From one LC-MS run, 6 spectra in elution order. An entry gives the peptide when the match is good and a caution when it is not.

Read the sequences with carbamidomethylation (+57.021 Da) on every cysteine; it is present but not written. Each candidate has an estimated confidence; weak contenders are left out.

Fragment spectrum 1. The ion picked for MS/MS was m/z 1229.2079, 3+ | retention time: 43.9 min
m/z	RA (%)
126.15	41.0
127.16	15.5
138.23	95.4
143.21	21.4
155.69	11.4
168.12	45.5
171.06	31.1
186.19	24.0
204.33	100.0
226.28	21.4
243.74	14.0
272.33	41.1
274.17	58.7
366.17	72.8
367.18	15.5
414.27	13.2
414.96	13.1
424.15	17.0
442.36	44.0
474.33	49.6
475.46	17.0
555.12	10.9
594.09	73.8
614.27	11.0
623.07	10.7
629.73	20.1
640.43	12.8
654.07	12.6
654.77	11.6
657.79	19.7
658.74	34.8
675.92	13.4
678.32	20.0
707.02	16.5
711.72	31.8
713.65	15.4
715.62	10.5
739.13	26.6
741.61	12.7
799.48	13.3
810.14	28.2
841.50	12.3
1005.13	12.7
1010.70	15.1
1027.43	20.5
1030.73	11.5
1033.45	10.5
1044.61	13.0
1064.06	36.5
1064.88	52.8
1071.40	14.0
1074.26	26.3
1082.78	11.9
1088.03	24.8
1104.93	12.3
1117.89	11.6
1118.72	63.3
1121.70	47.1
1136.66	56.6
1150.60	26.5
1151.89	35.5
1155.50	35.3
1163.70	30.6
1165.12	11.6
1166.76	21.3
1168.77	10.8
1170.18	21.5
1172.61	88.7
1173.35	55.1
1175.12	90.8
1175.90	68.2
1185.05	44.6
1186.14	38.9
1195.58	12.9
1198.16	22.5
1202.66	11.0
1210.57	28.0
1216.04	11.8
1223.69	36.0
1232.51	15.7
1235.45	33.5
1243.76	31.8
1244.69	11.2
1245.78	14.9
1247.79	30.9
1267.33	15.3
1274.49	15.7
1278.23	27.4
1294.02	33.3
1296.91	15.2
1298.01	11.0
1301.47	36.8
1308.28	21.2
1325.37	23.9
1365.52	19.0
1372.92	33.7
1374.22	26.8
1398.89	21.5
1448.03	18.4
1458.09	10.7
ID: YNEYDEELEEDYEYEDDETEGEIRVRPKK picked at isotope +1 [0.35] / other [0.65]
Explained peaks:
mz,ion
138.23,y2 2+
1064.88,b16 2+
1082.78,y9
1136.66,y27 3+

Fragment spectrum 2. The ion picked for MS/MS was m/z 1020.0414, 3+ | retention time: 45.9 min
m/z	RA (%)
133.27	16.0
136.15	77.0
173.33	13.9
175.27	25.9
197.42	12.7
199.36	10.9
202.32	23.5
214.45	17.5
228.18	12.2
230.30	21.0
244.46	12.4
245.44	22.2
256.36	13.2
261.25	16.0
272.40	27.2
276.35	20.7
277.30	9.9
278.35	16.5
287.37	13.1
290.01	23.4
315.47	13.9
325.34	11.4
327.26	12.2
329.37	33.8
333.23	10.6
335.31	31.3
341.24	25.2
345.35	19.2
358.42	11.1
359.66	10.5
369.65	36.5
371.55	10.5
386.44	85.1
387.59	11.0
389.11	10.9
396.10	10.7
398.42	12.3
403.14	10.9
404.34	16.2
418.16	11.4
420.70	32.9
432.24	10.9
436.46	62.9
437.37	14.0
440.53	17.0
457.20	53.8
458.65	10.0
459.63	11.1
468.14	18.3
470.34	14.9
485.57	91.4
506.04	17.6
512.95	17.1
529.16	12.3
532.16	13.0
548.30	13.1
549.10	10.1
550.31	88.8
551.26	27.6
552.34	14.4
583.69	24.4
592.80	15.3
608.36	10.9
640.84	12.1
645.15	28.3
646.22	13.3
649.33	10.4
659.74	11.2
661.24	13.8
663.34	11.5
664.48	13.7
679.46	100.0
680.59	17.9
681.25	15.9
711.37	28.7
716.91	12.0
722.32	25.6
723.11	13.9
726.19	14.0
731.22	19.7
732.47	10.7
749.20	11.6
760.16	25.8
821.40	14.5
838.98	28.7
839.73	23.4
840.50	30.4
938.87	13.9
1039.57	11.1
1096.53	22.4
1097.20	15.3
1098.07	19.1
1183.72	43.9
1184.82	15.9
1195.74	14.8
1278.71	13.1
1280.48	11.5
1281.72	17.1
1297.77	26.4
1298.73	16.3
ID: VNDGVCDCCDGTDEYNSGTVCENTCR picked at isotope +1 [0.85] / other [0.15]
Explained peaks:
mz,ion
136.15,immonium Y
175.27,y1
329.37,b3
335.31,y2
386.44,b4
387.59,b4 isotope
436.46,y3
437.37,y3 isotope
485.57,b5
550.31,y4
551.26,y4 isotope
679.46,y5
680.59,y5 isotope
1039.57,y8
1096.53,y9
1183.72,y10
1184.82,y10 isotope
1297.77,y11
1298.73,y11 isotope

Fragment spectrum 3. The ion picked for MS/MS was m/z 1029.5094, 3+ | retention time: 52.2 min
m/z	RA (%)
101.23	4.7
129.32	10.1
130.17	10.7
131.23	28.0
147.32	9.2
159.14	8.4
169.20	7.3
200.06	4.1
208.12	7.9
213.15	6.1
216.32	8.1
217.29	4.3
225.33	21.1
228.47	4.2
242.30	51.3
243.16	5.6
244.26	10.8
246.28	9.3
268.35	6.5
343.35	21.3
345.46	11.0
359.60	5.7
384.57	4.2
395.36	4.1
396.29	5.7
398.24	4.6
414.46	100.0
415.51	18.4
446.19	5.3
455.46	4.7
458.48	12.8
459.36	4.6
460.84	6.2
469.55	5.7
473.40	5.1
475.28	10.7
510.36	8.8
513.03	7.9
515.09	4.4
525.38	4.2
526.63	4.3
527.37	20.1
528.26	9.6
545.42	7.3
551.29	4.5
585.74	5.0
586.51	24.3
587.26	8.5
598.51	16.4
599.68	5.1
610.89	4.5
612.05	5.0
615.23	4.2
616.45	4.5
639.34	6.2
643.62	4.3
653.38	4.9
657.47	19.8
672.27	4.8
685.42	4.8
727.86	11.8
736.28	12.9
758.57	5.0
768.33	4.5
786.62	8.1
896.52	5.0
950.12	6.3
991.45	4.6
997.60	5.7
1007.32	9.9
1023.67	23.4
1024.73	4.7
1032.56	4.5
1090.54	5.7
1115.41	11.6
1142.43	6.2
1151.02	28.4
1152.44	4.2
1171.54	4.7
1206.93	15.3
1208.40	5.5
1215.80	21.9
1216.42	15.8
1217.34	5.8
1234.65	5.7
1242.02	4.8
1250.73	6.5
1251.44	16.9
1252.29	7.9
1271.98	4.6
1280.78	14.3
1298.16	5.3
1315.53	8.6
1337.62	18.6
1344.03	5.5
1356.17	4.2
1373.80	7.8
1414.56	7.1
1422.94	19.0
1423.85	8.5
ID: LQTDQAEASKPTWGTQ(+0.98)GDFSTTHALPAVK [0.45] / LQTDQAEASKPTWGTQGDFSTTHALPAVK picked at isotope +1 [0.20] / other [0.35]
Explained peaks, taking the likeliest candidate:
mz,ion
129.32,y1-H2O
130.17,y1-NH3
147.32,y1
159.14,immonium W
225.33,b2-NH3
242.30,b2
246.28,y2
343.35,b3
414.46,y4
415.51,y4 isotope
458.48,b4
459.36,b4 isotope
527.37,y5
528.26,y5 isotope
586.51,b5 or y11 2+
598.51,y6
599.68,y6 isotope
657.47,b6
786.62,b7
1151.02,y22 2+
1206.93,y23-H2O 2+
1215.80,y23 2+
1251.44,y24 2+
1280.78,b24 2+
1315.53,y25 2+
1337.62,b25 2+

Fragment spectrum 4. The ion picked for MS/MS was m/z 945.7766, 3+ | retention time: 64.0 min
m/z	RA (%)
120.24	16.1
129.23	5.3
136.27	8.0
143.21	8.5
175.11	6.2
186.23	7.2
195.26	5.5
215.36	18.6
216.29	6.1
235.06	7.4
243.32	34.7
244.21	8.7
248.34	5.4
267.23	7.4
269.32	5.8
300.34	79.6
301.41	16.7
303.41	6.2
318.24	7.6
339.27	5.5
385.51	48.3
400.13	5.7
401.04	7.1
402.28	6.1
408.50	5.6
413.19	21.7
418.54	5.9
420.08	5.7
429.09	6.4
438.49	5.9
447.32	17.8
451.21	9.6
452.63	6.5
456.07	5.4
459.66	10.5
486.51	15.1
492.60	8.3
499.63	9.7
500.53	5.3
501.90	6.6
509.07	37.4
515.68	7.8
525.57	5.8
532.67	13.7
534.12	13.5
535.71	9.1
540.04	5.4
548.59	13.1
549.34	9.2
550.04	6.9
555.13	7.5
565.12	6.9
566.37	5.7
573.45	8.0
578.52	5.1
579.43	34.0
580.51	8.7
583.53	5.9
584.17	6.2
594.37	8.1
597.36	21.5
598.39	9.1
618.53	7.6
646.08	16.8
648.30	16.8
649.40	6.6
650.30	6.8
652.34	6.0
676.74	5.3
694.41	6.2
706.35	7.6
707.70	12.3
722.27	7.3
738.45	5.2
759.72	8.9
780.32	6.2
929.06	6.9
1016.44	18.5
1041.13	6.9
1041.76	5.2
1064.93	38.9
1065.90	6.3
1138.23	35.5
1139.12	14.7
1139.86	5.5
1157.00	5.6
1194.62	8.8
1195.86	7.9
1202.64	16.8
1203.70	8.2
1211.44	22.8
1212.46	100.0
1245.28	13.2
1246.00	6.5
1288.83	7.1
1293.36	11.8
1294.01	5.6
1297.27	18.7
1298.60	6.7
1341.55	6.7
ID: LEGIFFSCSTEFNTGKPPQDSPYGR picked at isotope +1 [0.60] / LEGIFFSCSTEFNTGKPPQ(+0.98)DSPYGR [0.20] / other [0.20]
Either deamidation, or the instrument picked a heavier isotope.
Explained peaks, taking the likeliest candidate:
mz,ion
120.24,immonium F
136.27,immonium Y
175.11,y1
215.36,a2 or y2-NH3
243.32,b2
300.34,b3
413.19,b4
492.60,y4
509.07,y9 2+
579.43,y5
580.51,y5 isotope
694.41,y6
707.70,b6
1016.44,y9
1041.76,b9
1064.93,y19 2+
1138.23,y20 2+
1202.64,y21-H2O 2+
1293.36,b23-H2O 2+

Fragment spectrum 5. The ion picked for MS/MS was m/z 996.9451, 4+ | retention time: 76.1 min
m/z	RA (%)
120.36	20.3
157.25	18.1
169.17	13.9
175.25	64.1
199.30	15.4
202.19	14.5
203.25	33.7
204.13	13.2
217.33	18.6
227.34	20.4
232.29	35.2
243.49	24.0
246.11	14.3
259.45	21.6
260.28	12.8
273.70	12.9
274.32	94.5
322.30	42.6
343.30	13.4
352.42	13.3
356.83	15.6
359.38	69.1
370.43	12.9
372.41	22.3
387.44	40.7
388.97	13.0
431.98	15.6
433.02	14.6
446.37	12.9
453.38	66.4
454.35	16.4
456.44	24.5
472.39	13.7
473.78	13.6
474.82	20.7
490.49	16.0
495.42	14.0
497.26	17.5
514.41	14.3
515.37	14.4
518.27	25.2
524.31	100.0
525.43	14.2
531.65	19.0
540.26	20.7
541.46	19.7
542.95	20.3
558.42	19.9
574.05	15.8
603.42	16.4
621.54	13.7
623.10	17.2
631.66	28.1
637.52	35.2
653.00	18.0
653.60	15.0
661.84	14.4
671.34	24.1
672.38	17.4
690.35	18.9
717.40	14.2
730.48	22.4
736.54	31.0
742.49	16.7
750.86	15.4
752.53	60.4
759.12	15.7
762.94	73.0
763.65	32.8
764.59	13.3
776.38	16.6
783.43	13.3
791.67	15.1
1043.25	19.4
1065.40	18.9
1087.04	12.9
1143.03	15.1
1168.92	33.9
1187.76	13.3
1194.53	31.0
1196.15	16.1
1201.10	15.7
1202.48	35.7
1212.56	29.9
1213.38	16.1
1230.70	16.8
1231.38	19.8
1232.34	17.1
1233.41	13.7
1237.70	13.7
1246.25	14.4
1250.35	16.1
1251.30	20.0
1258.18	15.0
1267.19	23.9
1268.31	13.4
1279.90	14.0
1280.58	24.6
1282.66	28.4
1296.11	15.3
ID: MAAISESNINLCGSHCGVSIGEDGPSQM(+15.99)ALEDLAMFR picked at isotope +1 [0.30] / MAAISESNIN(+0.98)LCGSHCGVSIGEDGPSQM(+15.99)ALEDLAMFR [0.30] / MAAISESN(+0.98)INLCGSHCGVSIGEDGPSQM(+15.99)ALEDLAMFR [0.15] / MAAISESNINLCGSHCGVSIGEDGPSQ(+0.98)M(+15.99)ALEDLAMFR [0.10] / other [0.15]
Explained peaks, taking the likeliest candidate:
mz,ion
120.36,immonium F
157.25,y1-H2O
175.25,y1
203.25,b2
274.32,b3
322.30,y2
359.38,a4
387.44,b4
446.37,a5
453.38,y3
454.35,y3 isotope
524.31,y4
525.43,y4 isotope
603.42,b6
637.52,y5
690.35,b7
752.53,y6
762.94,y13 2+
791.67,y14 2+
1202.48,b23 2+
1230.70,b24 2+

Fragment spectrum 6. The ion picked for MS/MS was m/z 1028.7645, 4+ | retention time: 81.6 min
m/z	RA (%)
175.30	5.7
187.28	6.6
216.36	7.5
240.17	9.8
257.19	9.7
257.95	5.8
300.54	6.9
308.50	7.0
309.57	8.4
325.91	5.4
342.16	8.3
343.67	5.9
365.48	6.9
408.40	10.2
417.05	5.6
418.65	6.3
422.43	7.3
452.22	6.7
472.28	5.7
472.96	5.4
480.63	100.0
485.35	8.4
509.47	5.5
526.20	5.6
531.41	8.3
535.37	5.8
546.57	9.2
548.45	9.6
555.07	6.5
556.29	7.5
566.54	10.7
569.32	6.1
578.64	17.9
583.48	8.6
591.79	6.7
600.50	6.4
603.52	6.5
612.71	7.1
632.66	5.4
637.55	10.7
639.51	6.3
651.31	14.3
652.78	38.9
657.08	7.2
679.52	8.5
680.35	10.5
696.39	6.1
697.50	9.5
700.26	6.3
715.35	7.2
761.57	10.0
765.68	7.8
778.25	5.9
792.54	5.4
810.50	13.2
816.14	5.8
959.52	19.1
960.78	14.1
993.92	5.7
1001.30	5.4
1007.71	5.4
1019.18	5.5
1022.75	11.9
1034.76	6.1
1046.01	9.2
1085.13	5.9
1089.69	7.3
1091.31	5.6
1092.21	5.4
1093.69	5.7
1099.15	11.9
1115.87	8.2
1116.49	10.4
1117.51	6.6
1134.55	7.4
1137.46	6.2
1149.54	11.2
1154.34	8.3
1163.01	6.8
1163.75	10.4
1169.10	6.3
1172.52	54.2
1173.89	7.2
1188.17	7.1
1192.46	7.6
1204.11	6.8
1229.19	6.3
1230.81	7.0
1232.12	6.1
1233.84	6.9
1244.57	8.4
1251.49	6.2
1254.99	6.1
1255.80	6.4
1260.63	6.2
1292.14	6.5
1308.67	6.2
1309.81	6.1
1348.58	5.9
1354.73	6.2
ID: SQQQKPEEEAVSSSQSPTATEIPGPLGSGLMPPLPFFNK picked at isotope +1 [0.60] / SQQQ(+0.98)KPEEEAVSSSQSPTATEIPGPLGSGLMPPLPFFNK [0.10] / SQQQKPEEEAVSSSQ(+0.98)SPTATEIPGPLGSGLMPPLPFFNK [0.05] / other [0.25]
Explained peaks, taking the likeliest candidate:
mz,ion
216.36,b2
408.40,y3
472.28,b4
480.63,y8 2+
578.64,b10 2+
583.48,b5-NH3
600.50,b5
652.78,y5
679.52,b6-H2O
680.35,b6-NH3
697.50,b6
765.68,y6
959.52,y8
1115.87,b21 2+
1172.52,b22 2+

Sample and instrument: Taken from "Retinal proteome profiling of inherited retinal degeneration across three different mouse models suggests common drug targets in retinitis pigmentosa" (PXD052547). The sample is from Mus musculus. Recorded for this sample: material: retina; genotype: RhoP23H/WT heterozygous; health: retinitis pigmentosa model (autosomal dominant). Proteolysis: trypsin. Fragmentation: HCD; instrument: Orbitrap Fusion Lumos. Fragment tolerance: 0.5 m/z.